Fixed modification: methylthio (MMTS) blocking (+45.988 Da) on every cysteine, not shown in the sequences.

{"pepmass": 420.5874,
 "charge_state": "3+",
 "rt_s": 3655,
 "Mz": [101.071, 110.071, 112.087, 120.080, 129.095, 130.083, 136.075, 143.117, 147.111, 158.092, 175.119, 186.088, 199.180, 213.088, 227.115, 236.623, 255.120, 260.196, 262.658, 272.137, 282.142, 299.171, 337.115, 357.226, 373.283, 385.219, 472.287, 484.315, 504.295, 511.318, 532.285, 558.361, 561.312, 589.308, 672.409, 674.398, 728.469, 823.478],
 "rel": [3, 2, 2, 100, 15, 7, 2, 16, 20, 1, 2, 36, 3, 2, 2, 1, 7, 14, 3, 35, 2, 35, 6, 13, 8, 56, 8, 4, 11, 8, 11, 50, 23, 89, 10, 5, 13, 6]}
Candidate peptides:
1. RDLFGIGQLIK, high, 99%
Theoretical neutral mass: 1258.7398 Da
Intensity explained: 83%
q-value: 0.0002
Residues whose order the peaks leave open: R1-D2, G7-Q8
Peak labels: 147.11 -> y1 | 260.20 -> y2 | 373.28 -> y3 | 558.36 -> y5 | 728.47 -> y7 | 272.14 -> b2 | 385.22 -> b3 | 532.29 -> b4 | 589.31 -> b5 | 484.32 -> y4-NH3 | 357.23 -> a3 | 504.30 -> a4 | 561.31 -> a5 | 158.09 -> int GQ-CO | 186.09 -> int GQ | 299.17 -> int IGQ | 101.07 -> immonium Q | 112.09 -> immonium R-NH3 | 120.08 -> immonium F

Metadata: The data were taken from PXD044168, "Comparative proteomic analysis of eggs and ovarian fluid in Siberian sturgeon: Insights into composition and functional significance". This sample is of Acipenser baerii origin. Cleaved with trypsin. The instrument was Orbitrap Exploris 480.